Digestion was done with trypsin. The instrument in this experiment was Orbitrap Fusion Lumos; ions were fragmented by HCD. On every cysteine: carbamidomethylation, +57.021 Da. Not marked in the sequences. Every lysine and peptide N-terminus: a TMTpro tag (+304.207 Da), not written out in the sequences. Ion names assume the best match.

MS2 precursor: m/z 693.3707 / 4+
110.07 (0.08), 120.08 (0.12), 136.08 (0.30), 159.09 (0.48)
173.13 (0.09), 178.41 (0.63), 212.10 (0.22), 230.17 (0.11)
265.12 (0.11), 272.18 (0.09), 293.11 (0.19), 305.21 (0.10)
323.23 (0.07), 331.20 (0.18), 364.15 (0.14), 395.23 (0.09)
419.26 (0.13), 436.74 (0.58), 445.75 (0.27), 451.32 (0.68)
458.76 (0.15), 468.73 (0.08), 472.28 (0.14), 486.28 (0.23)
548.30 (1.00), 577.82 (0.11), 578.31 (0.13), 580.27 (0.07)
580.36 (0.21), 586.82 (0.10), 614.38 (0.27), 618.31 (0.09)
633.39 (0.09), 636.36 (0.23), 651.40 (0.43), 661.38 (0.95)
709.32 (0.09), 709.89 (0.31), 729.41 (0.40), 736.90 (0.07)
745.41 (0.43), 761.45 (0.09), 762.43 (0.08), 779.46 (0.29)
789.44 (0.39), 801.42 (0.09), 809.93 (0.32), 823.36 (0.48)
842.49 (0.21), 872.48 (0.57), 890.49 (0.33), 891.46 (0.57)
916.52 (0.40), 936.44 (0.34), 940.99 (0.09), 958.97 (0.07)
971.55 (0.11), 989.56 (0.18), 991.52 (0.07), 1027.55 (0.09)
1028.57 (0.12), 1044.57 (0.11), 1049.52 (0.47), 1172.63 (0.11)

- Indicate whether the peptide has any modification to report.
  The answer is no.

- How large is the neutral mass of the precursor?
  Subtract 1.00728 from the m/z and multiply the result by 4: 2769.454 Da.

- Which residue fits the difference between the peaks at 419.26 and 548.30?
  The two peaks differ by 129.04; this matches glutamate (E), residue mass 129.04.

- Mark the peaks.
  451.32: y_1 +K | 580.36: y_2 +E | 651.40: y_3 +A | 779.46: y_4 +Q | 916.52: y_5 +H | 458.76: y_5^2+ | 1044.57: y_6 +Q | 1172.63: y_7 +Q | 586.82: y_7^2+ | 636.36: y_8^2+ +V | 709.89: y_9^2+ +F | 745.41: y_10^2+ +A | 809.93: y_11^2+ +E | 891.46: y_12^2+ +Y | 940.99: y_13^2+ +V | 991.52: y_14^2+ +T | 419.26: b_1 +N | 548.30: b_2 +E | 661.38: b_3 +L | 789.44: b_4 +Q | 890.49: b_5 +T | 989.56: b_6 +V | 761.45: y_4-18 | 762.43: y_4-17 | 1027.55: y_6-17 | 577.82: y_7-18^2+ | 578.31: y_7-17^2+ | 736.90: y_10-17^2+ | 801.42: y_11-17^2+ | 872.48: b_5-18 | 971.55: b_6-18 | 633.39: a_3 | 265.12: int(YE-28) | 293.11: int(YE) | 364.15: int(YEA) | 110.07: imm. H | 120.08: imm. F | 136.08: imm. Y | 305.21: tag ion

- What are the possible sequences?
  1. NELQTVYEAFVQQHQAEK (99%)

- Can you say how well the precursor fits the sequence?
  The theoretical value, m/z 693.3718, yields a relative error of -1.7 ppm.

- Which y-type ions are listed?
  y1, y2, y3, y4, y5, y6, y7, y8, y9, y10, y11, y12, y13 and y14.